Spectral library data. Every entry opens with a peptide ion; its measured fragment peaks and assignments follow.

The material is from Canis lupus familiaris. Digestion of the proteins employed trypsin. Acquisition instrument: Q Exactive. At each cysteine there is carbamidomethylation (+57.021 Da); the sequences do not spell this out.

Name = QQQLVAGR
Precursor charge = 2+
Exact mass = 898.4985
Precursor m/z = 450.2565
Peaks
116.07 [2.0]; 126.09 [2.6]; 128.08 [9.7];
129.07 [20.5] (int AG); 129.10 [2.9]; 130.09 [2.9];
146.09 [9.9]; 147.11 [6.5]; 157.13 [3.0];
158.09 [9.5] (y(1)-NH3); 175.12 [18.8] (y(1)); 185.13 [2.5];
195.08 [2.7]; 197.13 [2.8]; 211.12 [21.9];
212.10 [7.2]; 214.16 [2.7] (int QL-CO); 215.11 [6.6] (y(2)-NH3);
222.09 [7.7]; 223.07 [3.3]; 232.14 [20.6] (y(2));
239.11 [34.1] (b(2)-H2O); 240.10 [43.0] (b(2)-NH3); 242.15 [1.9] (int QL);
257.12 [14.5] (b(2)); 272.17 [1.9]; 286.15 [9.5] (y(3)-NH3);
303.18 [83.3] (y(3)); 313.19 [11.4]; 324.19 [2.4];
340.16 [2.0]; 350.15 [1.8]; 351.13 [17.5];
367.17 [9.2] (b(3)-H2O); 368.16 [60.1] (b(3)-NH3); 368.20 [2.4];
377.22 [5.9]; 402.25 [77.7] (y(4)); 419.19 [6.5];
421.26 [2.1]; 424.23 [2.4]; 432.74 [23.8];
436.22 [6.4]; 441.25 [100.0] (parent-H2O++); 480.26 [8.0] (b(4)-H2O);
481.25 [9.2] (b(4)-NH3); 515.33 [55.6] (y(5)); 579.33 [3.3] (b(5)-H2O);
587.35 [2.3]; 625.38 [7.4]; 626.36 [22.4] (y(6)-NH3);
643.39 [66.6] (y(6)); 643.49 [2.9]; 650.36 [2.2] (b(6)-H2O);
715.41 [2.1]; 754.43 [3.2] (y(7)-NH3); 771.45 [3.4] (y(7));
786.46 [2.1]
END
Confidence in the match: near certain, 99%

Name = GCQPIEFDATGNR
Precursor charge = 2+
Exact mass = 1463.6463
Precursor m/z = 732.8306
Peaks
127.05 [5.4]; 129.07 [3.4]; 175.12 [5.0] (y(1));
183.15 [11.4] (int PI-CO); 190.06 [7.3] (a(2)); 201.03 [12.7];
208.11 [1.7]; 209.09 [1.1]; 211.14 [6.9] (int PI);
218.06 [28.7] (b(2)); 235.09 [7.9]; 243.13 [1.6] (int IE);
255.11 [6.5]; 289.10 [1.5] (int CQ); 311.08 [1.6];
322.17 [1.1] (int PIE-H2O); 329.09 [1.1] (b(3)-NH3); 329.19 [1.2];
339.20 [1.2] (int QPI); 340.19 [3.7] (int PIE); 346.12 [9.9] (b(3));
346.18 [5.7] (y(3)); 414.18 [1.0]; 447.23 [5.6] (y(4));
451.22 [1.7]; 511.75 [1.1] (y(9)++); 518.27 [23.2] (y(5));
560.27 [7.9] (y(10)++); 615.30 [15.1] (y(11)-H2O++); 633.30 [13.0] (y(6));
780.36 [25.6] (y(7)); 891.40 [3.6] (y(8)-H2O); 909.41 [31.2] (y(8));
1022.49 [10.4] (y(9)); 1101.53 [3.3] (y(10)-H2O); 1103.51 [1.4];
1119.54 [100.0] (y(10)); 1230.58 [6.2] (y(11)-NH3); 1247.59 [1.7] (y(11))
END
Confidence in the match: near certain, 99%

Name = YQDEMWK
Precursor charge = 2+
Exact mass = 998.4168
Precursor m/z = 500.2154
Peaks
119.05 [4.2]; 129.10 [7.8] (y(1)-H2O); 130.09 [3.5] (y(1)-NH3);
136.07 [4.4]; 136.08 [100.0] (imm(Y)); 147.04 [8.4];
147.11 [11.8] (y(1)); 159.09 [13.3] (imm(W)); 181.10 [16.0];
183.15 [2.4]; 196.14 [2.8]; 244.17 [8.3];
245.08 [4.5] (int DE); 275.10 [3.2] (b(2)-NH3); 292.13 [3.0] (b(2));
333.19 [16.4] (y(2)); 356.11 [3.2]; 376.12 [4.6] (int DEM);
464.23 [9.2] (y(3)); 708.30 [21.9] (y(5)); 819.33 [15.5] (y(6)-NH3);
836.36 [7.4] (y(6))
END
Confidence in the match: near certain, 99%

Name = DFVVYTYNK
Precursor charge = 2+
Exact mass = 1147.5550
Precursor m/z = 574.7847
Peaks
120.08 [13.0] (imm(F)); 129.10 [9.0] (y(1)-H2O); 136.08 [11.9] (imm(Y));
147.11 [11.3] (y(1)); 235.11 [100.0] (a(2)); 261.16 [14.2] (y(2));
263.10 [72.6] (b(2)); 362.17 [13.2] (b(3)); 688.33 [31.2] (y(5));
787.40 [15.1] (y(6))
END
Confidence in the match: near certain, 99%

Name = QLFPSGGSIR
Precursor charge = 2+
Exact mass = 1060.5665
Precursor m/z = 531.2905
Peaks
120.08 [47.3] (imm(F)); 127.09 [4.5]; 129.07 [3.9];
129.10 [5.0]; 130.09 [2.8]; 143.12 [45.8];
147.11 [5.6]; 155.08 [12.1]; 169.13 [3.3];
171.11 [12.5]; 175.12 [12.2] (y(1)); 185.09 [2.9] (int PS);
196.14 [17.7]; 197.13 [14.8]; 214.15 [31.2] (a(2));
216.10 [3.3]; 218.15 [3.9]; 224.14 [25.3] (b(2)-H2O);
225.12 [2.9] (b(2)-NH3); 228.13 [10.2]; 242.15 [18.8] (b(2));
244.09 [3.2]; 337.19 [38.8] (y(7)++); 371.21 [12.9] (b(3)-H2O);
389.22 [13.3] (b(3)); 402.24 [16.6]; 410.72 [3.8] (y(8)++);
461.27 [3.1]; 489.28 [11.2] (y(5)); 522.29 [13.6] (parent-H2O++);
576.31 [29.1] (y(6)); 656.34 [3.7] (y(7)-NH3); 673.36 [100.0] (y(7));
688.45 [3.3]; 702.36 [4.7]; 719.36 [15.1];
820.43 [45.9] (y(8)); 833.43 [4.9]; 889.47 [16.2]
END
Confidence in the match: near certain, 99%

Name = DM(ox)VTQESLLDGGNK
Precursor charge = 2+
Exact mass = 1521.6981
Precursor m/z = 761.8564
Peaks
129.10 [7.7] (y(1)-H2O); 147.11 [2.2] (y(1)); 148.04 [1.1];
154.05 [1.9]; 171.08 [7.4]; 175.12 [1.2];
176.04 [1.1]; 182.04 [47.1]; 199.07 [10.6] (b(2)-CH4SO);
201.12 [6.5] (int VT); 221.06 [2.1]; 226.12 [1.3];
230.11 [2.3] (int TQ); 246.04 [16.2]; 258.11 [2.1] (int QE);
261.15 [2.2] (y(2)); 263.07 [100.0] (b(2)); 270.14 [1.2];
288.20 [20.4]; 298.14 [4.1] (b(3)-CH4SO); 316.13 [1.9];
318.18 [1.3] (y(3)); 334.14 [2.2] (a(3)); 344.12 [1.8] (b(3)-H2O);
359.16 [1.2] (int TQE); 362.14 [20.1] (b(3)); 375.20 [33.0] (y(4));
376.15 [1.7]; 381.17 [2.2]; 399.19 [2.1] (b(4)-CH4SO);
445.18 [10.0] (b(4)-H2O); 462.20 [1.3]; 463.19 [9.6] (b(4));
490.23 [21.4] (y(5)); 502.30 [1.5]; 521.76 [1.4] (y(10)-H2O++);
541.26 [1.5]; 573.24 [1.9] (b(5)-H2O); 591.24 [1.7] (b(5));
603.31 [18.2] (y(6)); 656.29 [1.4]; 716.40 [8.9] (y(7));
720.28 [1.8] (b(6)); 787.38 [1.4]; 803.43 [24.9] (y(8));
914.45 [5.4] (y(9)-H2O); 932.47 [24.7] (y(9)); 1042.51 [3.9] (y(10)-H2O);
1043.50 [14.9] (y(10)-NH3); 1060.53 [13.5] (y(10)); 1061.52 [5.8];
1108.51 [1.4]; 1143.55 [2.3] (y(11)-H2O); 1144.54 [1.7] (y(11)-NH3);
1161.57 [39.6] (y(11)); 1260.64 [21.9] (y(12))
END
Confidence in the match: near certain, 99%